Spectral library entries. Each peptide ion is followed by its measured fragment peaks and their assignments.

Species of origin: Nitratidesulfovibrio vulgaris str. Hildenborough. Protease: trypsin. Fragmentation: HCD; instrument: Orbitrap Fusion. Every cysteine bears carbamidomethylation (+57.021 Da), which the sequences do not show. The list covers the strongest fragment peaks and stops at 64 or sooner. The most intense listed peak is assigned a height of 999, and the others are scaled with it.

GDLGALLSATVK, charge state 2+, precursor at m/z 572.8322
127.05 58
129.10 30 y(1)-18
147.11 82 y(1)
171.11 120 int LG
173.06 66 b(2)
173.48 35
185.13 30 int AL
197.13 57
201.12 59 int LS
242.11 34 int SAT-18
242.15 194 int LGA
244.09 34
246.18 91 y(2)
252.13 42
258.15 34 a(3)
260.12 41 int SAT
286.14 132 b(3)
297.16 57
298.14 37
301.12 92
312.16 46
325.15 94 b(4)-18
327.24 50
341.18 45
343.16 73 b(4)
347.23 149 y(3)
351.17 32
355.20 51
355.24 58 int LGAL
357.18 43 int DLGA
368.19 44
369.18 56
373.21 33 int LSAT
382.21 30
386.20 97 a(5)
396.19 111 b(5)-18
411.23 43
414.20 165 b(5)
418.27 113 y(4)
436.26 30
454.27 54
468.28 35
472.28 32
482.26 46
487.29 38 y(5)-18
499.29 47 a(6)
505.30 446 y(5)
509.27 43 b(6)-18
527.29 71 b(6)
541.35 122
563.83 36 parent-18(2+)
600.37 35 y(6)-18
618.38 708 y(6)
640.42 57
677.40 30
695.41 48
713.46 29 y(7)-18
731.47 684 y(7)
787.49 54
802.51 343 y(8)
841.52 58 y(9)-18
859.53 999 y(9)
902.51 57
972.61 64 y(10)
Posterior probability: 99%

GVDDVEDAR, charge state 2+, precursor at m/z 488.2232
100.27 14
105.48 14
117.17 15
129.10 999 a(2)
156.66 14
157.10 270 b(2)
158.09 18 y(1)-17
166.79 12
166.93 13
171.15 101
173.13 16
173.47 27
173.48 103
175.12 97 y(1)
178.25 15
185.17 50
187.11 18 int VD-28
190.75 17
190.76 16
191.10 76
199.15 318
201.12 157
203.07 21 int DD-28
210.03 13
213.16 17
215.10 16 int VD
220.06 18
229.13 20 y(2)-17
231.06 39 int DD
237.31 16
246.16 607 y(2)
246.17 13
247.95 17
253.19 14
256.68 13
265.96 21
272.12 65 b(3)
272.16 37
290.17 73
298.21 95
303.26 15
303.28 18
310.94 14
328.95 21
330.13 21 int VDD
344.16 12 y(3)-17
352.95 22
353.96 21
361.18 106 y(3)
363.79 13
369.14 16 b(4)-18
387.15 37 b(4)
399.26 43
401.06 13
443.96 15
459.18 15 int DDVE
470.30 13
490.23 225 y(4)
589.30 328 y(5)
704.32 290 y(6)
762.34 39
801.34 43
802.33 14 y(7)-17
819.35 900 y(7)
Posterior probability: 99%

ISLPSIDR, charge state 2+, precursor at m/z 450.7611
102.06 67
105.88 72
111.52 71
115.09 292
117.63 68
120.08 82
124.26 69
124.29 75
129.10 220
131.46 67
131.46 82
131.53 71
136.08 128
139.31 71
139.34 85
141.07 67
143.08 307
147.11 139
147.86 70
147.88 68
147.91 75
157.25 69
157.26 82
159.08 73
167.56 82
173.13 83 a(2)
173.48 513
175.12 446 y(1)
179.10 69
183.11 77 b(2)-18
187.07 85
201.12 256 b(2)
205.41 86
220.88 86
221.10 112
234.15 255
238.20 71
238.21 83
257.64 109
257.69 118
257.71 70
257.75 80
260.20 84
294.16 330 y(5)(2+)
304.39 75
304.46 103
343.16 143
357.84 73
365.18 74
402.51 73
404.25 305
474.27 77
489.27 108
490.26 98 y(4)
517.34 287
557.27 71
587.32 999 y(5)
602.36 387
630.42 132
700.40 113 y(6)
741.46 71
759.46 135
787.43 291 y(7)
821.41 78
Posterior probability: 99%

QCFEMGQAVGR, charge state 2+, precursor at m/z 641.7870
104.70 40
104.76 38
116.28 43
116.33 44
120.08 311 imm(F)
122.88 44
129.07 99
136.08 481
146.09 98
146.23 39
155.52 41
169.06 37
173.47 92
173.48 226
175.12 188 y(1)
176.94 44
178.05 114
187.07 100
203.12 53
218.45 46
232.14 269 y(2)
235.14 40
243.09 160
244.08 59
254.79 40
271.09 137 b(2)-18
272.07 289 b(2)-17
276.45 41
276.47 41
277.12 304 int FE
289.10 118 b(2)
300.92 41
328.13 39
329.03 39
331.21 51 y(3)
332.13 102
350.14 299
391.15 57
398.10 39
402.25 155 y(4)
403.20 142
419.14 264 b(3)-17
431.19 219
475.26 505
547.20 90 b(4)-18
548.18 147 b(4)-17
587.33 747 y(6)
590.29 464
632.78 940 parent-18(2+)
663.35 47
703.38 679
718.37 738 y(7)
779.91 43
797.37 44
798.38 61
829.40 98 y(8)-18
830.94 47
834.42 999
847.41 411 y(8)
898.45 38
933.49 420
994.48 715 y(9)
998.50 69
1154.51 111 y(10)
Posterior probability: 99%

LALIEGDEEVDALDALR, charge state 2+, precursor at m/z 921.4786
104.52 51
104.53 42
104.60 37
110.09 35
110.10 40
116.13 38
116.13 37
116.14 58
122.68 38
122.75 44
129.78 36
129.79 42
137.53 46
145.99 42
155.25 39
155.27 36
155.29 40
155.35 44
165.44 39
173.48 999
175.12 49 y(1)
176.65 50
176.69 40
176.83 47
185.13 216 b(2)
189.04 55
189.05 52
202.79 45
235.17 44
235.18 55
235.38 42
253.19 74
275.99 42
276.04 36
276.16 36
276.20 35
276.24 35
298.21 312 b(3)
300.52 46
300.86 50
328.64 44
359.24 52 y(3)
427.26 60 int ALIE
440.37 42
550.02 40
619.67 40
621.05 46
621.43 45
658.39 143 y(6)
773.42 174 y(7)
810.57 36
811.07 50
872.49 130 y(8)
940.77 37
1001.53 121 y(9)
1013.57 38
1066.85 35
1105.01 37
1126.62 38
1191.59 51
1280.65 42
1302.63 271 y(12)
1431.66 271 y(13)
1544.74 68 y(14)
Posterior probability: 99%